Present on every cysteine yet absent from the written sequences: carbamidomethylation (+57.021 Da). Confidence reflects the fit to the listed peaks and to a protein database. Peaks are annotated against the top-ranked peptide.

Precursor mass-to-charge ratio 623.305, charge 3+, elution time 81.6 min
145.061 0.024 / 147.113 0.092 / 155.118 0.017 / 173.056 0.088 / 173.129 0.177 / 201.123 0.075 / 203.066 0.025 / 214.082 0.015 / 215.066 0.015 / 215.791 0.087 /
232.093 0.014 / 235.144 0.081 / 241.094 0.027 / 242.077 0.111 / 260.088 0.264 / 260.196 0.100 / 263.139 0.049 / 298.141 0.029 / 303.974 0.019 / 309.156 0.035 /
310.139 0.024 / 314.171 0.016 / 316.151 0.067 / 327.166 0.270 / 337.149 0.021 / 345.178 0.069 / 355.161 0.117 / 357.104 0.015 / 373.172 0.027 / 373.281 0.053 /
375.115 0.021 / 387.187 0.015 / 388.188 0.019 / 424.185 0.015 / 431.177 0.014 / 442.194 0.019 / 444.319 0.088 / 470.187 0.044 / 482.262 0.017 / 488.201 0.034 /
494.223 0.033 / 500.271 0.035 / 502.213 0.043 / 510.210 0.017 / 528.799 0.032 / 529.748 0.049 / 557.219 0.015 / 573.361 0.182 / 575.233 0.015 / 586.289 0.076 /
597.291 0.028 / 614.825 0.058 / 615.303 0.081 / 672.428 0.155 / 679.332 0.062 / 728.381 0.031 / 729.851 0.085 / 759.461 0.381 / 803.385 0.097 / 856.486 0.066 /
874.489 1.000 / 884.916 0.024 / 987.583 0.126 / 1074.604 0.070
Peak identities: y6 2+ at 388.19 | y8 2+ at 494.22 | y9 2+ at 529.75 | y10 2+ at 586.29 | y11 2+ at 679.33 | y12 2+ at 729.85 | y13 2+ at 803.39 | y14 2+ at 884.92 | b2 at 263.14 | a2 at 235.14
Possible sequences:
  VYFTWLAPDEEDRAR [probable, 90%]
Modifications: none
Elemental formula: C85H122N22O26
Calculated mass: 1866.8901 Da
Explained intensity: 11%
Bond coverage: 8 of 14
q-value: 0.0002
Observed mass: 1866.893 Da
Likely co-fragmented peptide: GDSLDSVEALIK, charge 2, m/z 623.83; its peaks: y1 at 147.11 | b2 at 173.06 | b3 at 260.09 | y2 at 260.20 | b4 at 373.17 | y3 at 373.28 | y4 at 444.32 | b5 at 488.20 | y5 at 573.36 | b6 at 575.23 | y6 at 672.43 | y7 at 759.46 | y8 at 874.49 | y10 at 1074.60

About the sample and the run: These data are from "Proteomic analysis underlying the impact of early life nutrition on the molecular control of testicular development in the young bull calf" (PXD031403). The sample was taken from Bos taurus. Conditions of this sample: material: testes parenchyma. Cleaved with trypsin. Fragmentation: HCD; instrument: Q Exactive.